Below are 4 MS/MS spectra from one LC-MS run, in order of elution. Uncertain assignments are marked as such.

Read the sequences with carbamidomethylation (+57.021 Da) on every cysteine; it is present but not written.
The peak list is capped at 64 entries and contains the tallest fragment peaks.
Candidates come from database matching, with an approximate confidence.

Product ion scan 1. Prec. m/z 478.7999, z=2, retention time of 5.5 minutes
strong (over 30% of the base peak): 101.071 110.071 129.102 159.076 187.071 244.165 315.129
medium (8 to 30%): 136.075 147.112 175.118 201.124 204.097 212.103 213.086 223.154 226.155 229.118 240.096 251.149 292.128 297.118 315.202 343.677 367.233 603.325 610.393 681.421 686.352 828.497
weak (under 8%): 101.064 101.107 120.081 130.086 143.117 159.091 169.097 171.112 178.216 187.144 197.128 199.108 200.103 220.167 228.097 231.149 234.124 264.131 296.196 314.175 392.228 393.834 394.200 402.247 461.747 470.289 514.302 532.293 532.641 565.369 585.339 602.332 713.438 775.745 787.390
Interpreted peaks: no ion series assigned
Plausible peptides: unknown

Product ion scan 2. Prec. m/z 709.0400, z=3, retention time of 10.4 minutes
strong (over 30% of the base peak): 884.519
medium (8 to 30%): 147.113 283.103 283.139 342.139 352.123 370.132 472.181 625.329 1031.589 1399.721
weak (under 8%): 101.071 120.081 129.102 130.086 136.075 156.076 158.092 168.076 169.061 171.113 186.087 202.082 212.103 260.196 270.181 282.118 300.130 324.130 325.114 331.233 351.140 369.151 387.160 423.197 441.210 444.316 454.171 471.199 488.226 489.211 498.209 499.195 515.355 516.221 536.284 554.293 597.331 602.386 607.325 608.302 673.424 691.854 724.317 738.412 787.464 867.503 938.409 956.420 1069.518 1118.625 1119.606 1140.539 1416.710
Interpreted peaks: no ion series assigned
Plausible peptides: unidentified

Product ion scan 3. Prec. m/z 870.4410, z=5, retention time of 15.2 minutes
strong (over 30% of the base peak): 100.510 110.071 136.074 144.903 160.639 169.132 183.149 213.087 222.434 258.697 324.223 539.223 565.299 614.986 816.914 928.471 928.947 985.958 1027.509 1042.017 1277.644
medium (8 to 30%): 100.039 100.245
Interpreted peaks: no ion series assigned
Plausible peptides: unidentified

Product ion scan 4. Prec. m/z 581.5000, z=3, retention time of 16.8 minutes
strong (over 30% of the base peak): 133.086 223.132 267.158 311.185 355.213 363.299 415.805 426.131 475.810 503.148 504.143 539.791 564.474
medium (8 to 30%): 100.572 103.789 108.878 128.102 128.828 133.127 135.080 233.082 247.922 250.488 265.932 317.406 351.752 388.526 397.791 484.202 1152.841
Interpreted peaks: no ion series assigned
Plausible peptides: unidentified

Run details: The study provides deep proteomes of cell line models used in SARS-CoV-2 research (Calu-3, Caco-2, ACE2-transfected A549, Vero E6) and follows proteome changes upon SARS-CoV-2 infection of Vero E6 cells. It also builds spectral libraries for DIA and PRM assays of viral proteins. Recorded for this sample: material: cells. The protein sample was treated with trypsin for digestion. What were the spectra measured on? Orbitrap Fusion Lumos.